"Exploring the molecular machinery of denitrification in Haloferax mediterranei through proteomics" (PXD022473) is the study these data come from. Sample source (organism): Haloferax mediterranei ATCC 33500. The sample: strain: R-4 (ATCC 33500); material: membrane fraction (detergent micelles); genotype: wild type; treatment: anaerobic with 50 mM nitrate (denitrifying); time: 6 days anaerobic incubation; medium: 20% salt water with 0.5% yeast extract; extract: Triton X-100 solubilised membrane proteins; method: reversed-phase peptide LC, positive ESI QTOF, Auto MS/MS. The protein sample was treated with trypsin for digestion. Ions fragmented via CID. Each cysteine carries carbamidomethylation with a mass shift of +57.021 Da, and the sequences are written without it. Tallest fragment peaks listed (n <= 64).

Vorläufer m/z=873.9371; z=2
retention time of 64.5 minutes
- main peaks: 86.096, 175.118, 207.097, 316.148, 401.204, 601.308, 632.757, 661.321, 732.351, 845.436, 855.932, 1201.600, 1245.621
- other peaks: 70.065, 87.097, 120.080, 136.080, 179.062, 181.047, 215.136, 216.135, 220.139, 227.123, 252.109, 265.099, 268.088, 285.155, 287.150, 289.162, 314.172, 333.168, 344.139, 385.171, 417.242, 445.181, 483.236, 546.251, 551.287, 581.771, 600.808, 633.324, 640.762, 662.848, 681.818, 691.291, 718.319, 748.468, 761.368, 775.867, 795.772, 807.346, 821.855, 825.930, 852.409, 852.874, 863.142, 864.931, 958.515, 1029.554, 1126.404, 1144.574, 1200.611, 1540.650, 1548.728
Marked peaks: 175.12 [y1] | 417.24 [y3] | 661.32 [y5] | 732.35 [y6] | 845.44 [y7] | 958.52 [y8] | 1029.55 [y9] | 1144.57 [y10] | 1245.62 [y11] | 1548.73 [y14] | 314.17 [b3] | 401.20 [b4] | 718.32 [b7] | 1201.60 [b12] | 864.93 [precursor-H2O++] | 86.10 [imm. L/I]
Putative peptide: VVDSTTDAILADEELR - 0.99
Molecular formula: C73H123N19O30
Calculated mass: 1745.8683 Da
Mass error: -5.0 ppm
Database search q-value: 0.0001
From protein: Amino acid-binding protein (HFX_2978, I3R8T2)
Position in protein: 57-72
Observed mass: 1745.860 Da